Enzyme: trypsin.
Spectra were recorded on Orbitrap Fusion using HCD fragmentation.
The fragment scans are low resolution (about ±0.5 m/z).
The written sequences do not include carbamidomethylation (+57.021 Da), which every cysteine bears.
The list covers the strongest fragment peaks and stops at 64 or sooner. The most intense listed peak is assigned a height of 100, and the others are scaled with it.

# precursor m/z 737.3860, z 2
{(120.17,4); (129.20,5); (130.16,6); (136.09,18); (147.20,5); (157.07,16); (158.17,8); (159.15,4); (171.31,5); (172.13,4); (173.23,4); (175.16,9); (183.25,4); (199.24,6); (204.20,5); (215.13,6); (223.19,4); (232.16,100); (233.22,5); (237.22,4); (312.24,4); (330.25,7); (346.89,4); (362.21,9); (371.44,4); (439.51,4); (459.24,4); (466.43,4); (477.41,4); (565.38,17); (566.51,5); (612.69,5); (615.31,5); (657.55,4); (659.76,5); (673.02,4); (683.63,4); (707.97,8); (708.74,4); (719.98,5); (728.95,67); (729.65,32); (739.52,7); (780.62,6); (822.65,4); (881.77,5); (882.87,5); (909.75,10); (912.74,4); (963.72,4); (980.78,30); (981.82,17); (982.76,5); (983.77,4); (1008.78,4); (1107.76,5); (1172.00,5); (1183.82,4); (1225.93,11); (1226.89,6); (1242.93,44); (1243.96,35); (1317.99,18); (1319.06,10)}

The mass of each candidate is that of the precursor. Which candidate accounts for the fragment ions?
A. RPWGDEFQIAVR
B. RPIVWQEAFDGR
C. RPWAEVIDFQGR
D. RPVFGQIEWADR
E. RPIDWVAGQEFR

B
Matched fragment ions of the b and y series: 6 for A, 14 for B, 7 for C, 4 for D and 4 for E.

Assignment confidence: 99%
Fragment assignments: 120.17 imm(F); 129.20 a1+; 175.16 y1+; 232.16 y2+; 237.22 b2-NH3+; 330.25 y3-NH3+; 466.43 b4+; 477.41 y4-NH3+; 565.38 y5+; 566.51 y5+ 13C; 659.76 y11++; 780.62 b6+; 822.65 y7+; 881.77 a7+; 909.75 b7+; 963.72 b8-NH3+; 980.78 b8+; 981.82 b8+ 13C; 1008.78 y8+; 1107.76 y9+; 1225.93 b10-NH3+; 1226.89 b10-NH3+ 13C; 1242.93 b10+; 1243.96 b10+ 13C; 1317.99 y11+; 1319.06 y11+ 13C